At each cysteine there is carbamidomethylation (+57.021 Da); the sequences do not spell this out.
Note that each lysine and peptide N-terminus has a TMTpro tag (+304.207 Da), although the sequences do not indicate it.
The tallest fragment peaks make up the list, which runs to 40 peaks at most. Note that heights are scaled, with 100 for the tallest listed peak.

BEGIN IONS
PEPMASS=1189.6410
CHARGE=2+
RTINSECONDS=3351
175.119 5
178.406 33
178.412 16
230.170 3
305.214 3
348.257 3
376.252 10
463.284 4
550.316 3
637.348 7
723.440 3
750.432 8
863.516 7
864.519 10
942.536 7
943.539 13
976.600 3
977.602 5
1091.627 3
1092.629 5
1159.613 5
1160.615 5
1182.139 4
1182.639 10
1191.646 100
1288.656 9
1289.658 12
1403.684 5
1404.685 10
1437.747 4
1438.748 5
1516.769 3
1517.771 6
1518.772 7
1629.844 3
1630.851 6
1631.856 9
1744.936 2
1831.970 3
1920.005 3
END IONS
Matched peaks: y1 175.119, y8 942.536, b1 376.252, b2 463.284, b3 550.316, b4 637.348, b5 750.432, b6 863.516, b7 976.600, b8 1091.627, a1 348.257, cleaved tag 305.214
Interpretation: ASSSILIDESEPTTNIQIR - 99%
Mods: only the fixed ones | Theoretical neutral mass: 2377.2661 Da | Matched intensity: 17% | Bond coverage: 10 of 18 | From protein: NSFL1 cofactor p47 (NSFL1C, Q9UNZ2) | Position in protein: 283-301 | Observed mass: 2377.267 Da | Order not fixed by the main ion series: E9-E11, P12-I18

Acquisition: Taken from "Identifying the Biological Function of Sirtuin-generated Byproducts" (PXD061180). Sample source (organism): Homo sapiens. Recorded for this sample: strain: HCT116; material: cell lysate; extract: soluble fraction after 48-58 °C heat gradient; multiplexed treatments: water control, O-acetyl-ADP-ribose, ADP-ribose, nicotinamide, NAD, AMP (1 mM each). Digestion of the proteins employed trypsin. The measurements used Orbitrap Fusion Lumos as the mass spectrometer and HCD for fragmentation.